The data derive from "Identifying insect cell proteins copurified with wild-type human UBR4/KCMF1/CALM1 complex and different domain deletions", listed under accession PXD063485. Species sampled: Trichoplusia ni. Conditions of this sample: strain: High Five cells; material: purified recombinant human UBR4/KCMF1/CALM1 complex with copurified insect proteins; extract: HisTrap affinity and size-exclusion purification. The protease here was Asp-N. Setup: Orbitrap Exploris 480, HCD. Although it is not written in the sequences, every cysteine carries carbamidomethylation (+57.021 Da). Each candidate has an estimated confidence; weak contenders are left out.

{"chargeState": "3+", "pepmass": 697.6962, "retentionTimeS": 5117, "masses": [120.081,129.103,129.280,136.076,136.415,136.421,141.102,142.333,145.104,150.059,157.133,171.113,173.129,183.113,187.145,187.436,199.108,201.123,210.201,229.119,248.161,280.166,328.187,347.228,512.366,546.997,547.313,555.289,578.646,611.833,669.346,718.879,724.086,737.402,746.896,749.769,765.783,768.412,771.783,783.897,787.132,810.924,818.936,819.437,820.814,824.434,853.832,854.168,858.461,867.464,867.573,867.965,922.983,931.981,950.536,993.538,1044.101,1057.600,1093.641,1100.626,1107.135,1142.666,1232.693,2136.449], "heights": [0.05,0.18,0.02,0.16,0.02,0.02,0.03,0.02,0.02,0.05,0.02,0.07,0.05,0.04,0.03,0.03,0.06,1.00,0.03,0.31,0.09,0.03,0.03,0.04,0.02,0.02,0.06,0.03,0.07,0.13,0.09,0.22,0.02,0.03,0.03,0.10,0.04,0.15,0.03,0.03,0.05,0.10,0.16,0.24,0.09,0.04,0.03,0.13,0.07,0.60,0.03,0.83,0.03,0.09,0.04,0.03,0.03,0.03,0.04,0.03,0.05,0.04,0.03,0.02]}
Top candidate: DLEPTVVDEVRTGTYRQL
Match probability: 0.99
Other contenders: none
Calculated mass: 2090.0644 Da
Error: +1.1 ppm
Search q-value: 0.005
Observed mass: 2090.067 Da
Cleavage: one end was not made by the enzyme
Interpreted peaks: imm. Y (136.076), int PT-CO (171.113), int PT (199.108), a2 (201.123), b2 (229.119), y9 2+ (547.313), y15 3+ (578.646), y10 2+ (611.833), y11 2+ (669.346), y12 2+ (718.879), y6 (737.402), y13 2+ (768.412), y14 2+ (818.936), y14 2+ M+1 (819.437), y15-H2O 2+ (858.461), y15 2+ (867.464), y15 2+ M+1 (867.965), y16-H2O 2+ (922.983), y16 2+ (931.981)